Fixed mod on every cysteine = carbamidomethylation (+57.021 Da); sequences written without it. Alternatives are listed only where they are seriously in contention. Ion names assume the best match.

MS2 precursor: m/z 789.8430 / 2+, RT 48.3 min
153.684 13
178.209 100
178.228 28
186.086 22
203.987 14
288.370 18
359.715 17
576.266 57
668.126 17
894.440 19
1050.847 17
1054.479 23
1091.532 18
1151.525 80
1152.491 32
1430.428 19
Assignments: 894.44: y_6; 1054.48: y_7; 1151.53: y_8; 576.27: y_8^2
Interpretation: [Gln->pyro-Glu]-QMGQPCDAYQK[GG]R [strong, 90%]
PTMs: cyclisation to pyroglutamate on the N-terminus and a diglycine remnant of ubiquitin on K11
Calculated mass: 1577.6715 Da
Explained intensity: 36%
Cleavages seen: 3 of 11
Protein: Desmoplakin (DSP, P15924)
Species: Homo sapiens
Measured neutral mass: 1577.671 Da

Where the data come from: The sample was taken from Homo sapiens. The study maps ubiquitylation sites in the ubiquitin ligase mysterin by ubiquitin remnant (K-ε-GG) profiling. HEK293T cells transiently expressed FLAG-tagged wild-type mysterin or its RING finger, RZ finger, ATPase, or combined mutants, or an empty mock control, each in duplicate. Sample details: strain: HEK293T; material: cells; genotype: mysterin ATPase mutant (K2426A/K2775A) overexpression; extract: K-ε-GG ubiquitin remnant peptide enrichment. Enzyme used for proteolysis: trypsin. Spectra were recorded on Orbitrap Fusion Lumos using HCD fragmentation.